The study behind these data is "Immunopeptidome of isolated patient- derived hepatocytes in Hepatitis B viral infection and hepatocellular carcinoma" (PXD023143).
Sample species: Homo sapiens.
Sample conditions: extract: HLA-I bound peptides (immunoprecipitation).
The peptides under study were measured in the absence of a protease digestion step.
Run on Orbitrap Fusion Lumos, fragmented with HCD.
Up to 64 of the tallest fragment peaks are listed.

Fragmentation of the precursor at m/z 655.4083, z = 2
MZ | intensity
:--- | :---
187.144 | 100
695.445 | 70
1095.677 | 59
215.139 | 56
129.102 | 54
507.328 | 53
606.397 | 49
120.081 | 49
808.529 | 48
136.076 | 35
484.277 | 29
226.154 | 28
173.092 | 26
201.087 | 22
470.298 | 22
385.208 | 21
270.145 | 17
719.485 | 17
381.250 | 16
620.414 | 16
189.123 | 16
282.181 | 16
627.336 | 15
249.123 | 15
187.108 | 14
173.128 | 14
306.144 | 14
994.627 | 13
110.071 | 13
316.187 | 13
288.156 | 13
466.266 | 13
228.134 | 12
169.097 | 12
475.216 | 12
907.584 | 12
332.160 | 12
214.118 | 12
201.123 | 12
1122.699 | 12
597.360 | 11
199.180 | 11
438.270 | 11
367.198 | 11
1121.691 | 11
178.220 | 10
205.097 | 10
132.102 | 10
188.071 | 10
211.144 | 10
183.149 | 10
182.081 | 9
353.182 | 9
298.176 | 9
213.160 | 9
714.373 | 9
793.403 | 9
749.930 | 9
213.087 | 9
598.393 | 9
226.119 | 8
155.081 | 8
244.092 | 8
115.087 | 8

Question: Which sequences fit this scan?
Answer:
  TITSVLPKPALVA: 0.99

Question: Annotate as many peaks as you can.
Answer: 187.144 -> a2, 189.123 -> y2, 215.139 -> b2, 270.145 -> internal-TSV-H2O, 282.181 -> internal-PAL, 288.156 -> internal-TSV, 298.176 -> b3-H2O, 316.187 -> b3, 381.250 -> internal-PALV, 385.208 -> b4-H2O, 470.298 -> y5, 484.277 -> b5-H2O, 507.328 -> internal-PKPAL, 597.360 -> b6-H2O, 598.393 -> y6, 606.397 -> internal-PKPALV, 695.445 -> y7, 808.529 -> y8, 994.627 -> y10, 1095.677 -> y11, 1121.691 -> b11, 1122.699 -> b11 M+1

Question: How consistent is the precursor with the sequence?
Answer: Calc. m/z 655.4081, error +0.3 ppm.

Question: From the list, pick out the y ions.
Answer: y2, y5, y6, y7, y8, y10 and y11.

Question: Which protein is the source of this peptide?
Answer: Carbamoyl-phosphate synthase [ammonia], mitochondrial (CPS1, P31327), residues 405 to 417.